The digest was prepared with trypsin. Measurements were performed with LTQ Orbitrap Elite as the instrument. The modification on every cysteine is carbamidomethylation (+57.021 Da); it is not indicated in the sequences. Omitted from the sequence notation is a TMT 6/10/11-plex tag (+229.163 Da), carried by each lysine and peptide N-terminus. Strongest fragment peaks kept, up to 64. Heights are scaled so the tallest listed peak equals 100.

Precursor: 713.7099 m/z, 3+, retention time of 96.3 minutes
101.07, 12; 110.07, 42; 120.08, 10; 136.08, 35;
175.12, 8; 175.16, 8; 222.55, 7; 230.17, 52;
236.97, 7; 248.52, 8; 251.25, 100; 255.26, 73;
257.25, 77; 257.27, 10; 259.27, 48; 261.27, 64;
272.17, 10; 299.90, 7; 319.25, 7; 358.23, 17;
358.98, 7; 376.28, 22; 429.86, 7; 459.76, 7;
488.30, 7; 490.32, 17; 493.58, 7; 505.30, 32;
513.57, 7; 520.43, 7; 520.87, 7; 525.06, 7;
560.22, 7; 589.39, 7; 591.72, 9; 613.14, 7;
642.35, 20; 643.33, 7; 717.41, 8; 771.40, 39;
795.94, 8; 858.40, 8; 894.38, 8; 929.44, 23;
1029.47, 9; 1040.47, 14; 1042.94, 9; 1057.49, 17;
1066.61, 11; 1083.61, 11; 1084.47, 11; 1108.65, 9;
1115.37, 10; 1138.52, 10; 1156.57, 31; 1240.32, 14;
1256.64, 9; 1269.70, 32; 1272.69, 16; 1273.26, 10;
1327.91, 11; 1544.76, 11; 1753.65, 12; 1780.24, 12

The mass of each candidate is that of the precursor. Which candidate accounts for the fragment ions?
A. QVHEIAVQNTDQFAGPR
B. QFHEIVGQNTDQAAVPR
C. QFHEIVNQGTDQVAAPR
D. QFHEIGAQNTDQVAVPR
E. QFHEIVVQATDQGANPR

QFHEIVVQATDQGANPR, listed as E. Tally of matched b and y ions: 3 for A, 7 for B, 7 for C, 6 for D and 10 for E.

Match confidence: 99%
Ions assigned: 101.07 = imm Q, 110.07 = imm H, 120.08 = imm F, 175.12 = y1, 230.17 = cleaved tag, 272.17 = y2, 358.23 = b1, 505.30 = b2, 642.35 = b3, 771.40 = b4, 858.40 = y8, 929.44 = y9, 1040.47 = y10-NH3, 1057.49 = y10, 1156.57 = y11